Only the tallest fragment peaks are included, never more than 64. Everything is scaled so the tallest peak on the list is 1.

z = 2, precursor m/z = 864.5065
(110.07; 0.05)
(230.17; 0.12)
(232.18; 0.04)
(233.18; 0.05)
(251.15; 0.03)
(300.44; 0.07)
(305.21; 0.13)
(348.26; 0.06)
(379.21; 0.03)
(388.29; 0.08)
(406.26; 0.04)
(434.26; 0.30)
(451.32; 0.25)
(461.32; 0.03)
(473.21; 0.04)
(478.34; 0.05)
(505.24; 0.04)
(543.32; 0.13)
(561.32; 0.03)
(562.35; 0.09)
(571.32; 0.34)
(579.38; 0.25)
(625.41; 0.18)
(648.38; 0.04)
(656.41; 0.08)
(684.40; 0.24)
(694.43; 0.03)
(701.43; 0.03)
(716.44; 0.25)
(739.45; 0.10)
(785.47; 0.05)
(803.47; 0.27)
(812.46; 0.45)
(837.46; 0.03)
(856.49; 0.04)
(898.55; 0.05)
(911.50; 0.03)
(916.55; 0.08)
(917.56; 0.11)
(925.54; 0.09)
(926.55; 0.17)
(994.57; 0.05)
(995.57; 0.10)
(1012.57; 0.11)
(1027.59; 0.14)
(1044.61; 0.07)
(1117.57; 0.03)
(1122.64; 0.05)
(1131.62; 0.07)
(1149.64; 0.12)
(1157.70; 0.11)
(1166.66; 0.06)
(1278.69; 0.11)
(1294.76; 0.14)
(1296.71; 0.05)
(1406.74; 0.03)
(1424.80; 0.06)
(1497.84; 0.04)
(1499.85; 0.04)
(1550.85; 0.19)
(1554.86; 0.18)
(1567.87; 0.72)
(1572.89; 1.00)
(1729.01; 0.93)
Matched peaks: {"b4": 812.46, "b2": 571.32, "b1": 434.26, "y4": 803.47, "y3": 716.44, "y1": 451.32, "y2": 579.38, "b3": 684.40, "y8": 1294.76, "y6-NH3": 1027.59, "a2": 543.32, "intact tag": 305.21, "b7": 1149.64, "b6": 1012.57, "y7": 1157.70, "b5": 925.54, "y2-NH3": 562.35, "a3": 656.41, "y5": 916.55, "y6": 1044.61, "b7-H2O": 1131.62, "y4-H2O": 785.47, "y5-H2O": 898.55, "imm(H)": 110.07, "b6-H2O": 994.57, "a1": 406.26, "int. HLQ": 379.21, "int. HL": 251.15}
Best hit: (+304.21)-EHLQLSHQK(+304.21)
Probability: 99%
Modifications: a TMTpro tag on the N-terminus and a TMTpro tag on K9 | Formula: C64[13C]14H128N18[15N]4O21 | Monoisotopic mass: 1726.9975 Da | Mass error: +0.5 ppm | Bonds covered: 8 of 8 | Source protein: Coiled-coil domain-containing protein 141 (CCDC141, Q6ZP82) | Taxon: Homo sapiens | Order taken from the database: none

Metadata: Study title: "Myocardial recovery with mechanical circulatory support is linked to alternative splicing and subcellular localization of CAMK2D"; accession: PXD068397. The sample comes from Homo sapiens. The proteins were cleaved with trypsin. The instrument was Q Exactive HF-X. Processing: isotope clusters collapsed and converted to charge 1; other peaks left as measured.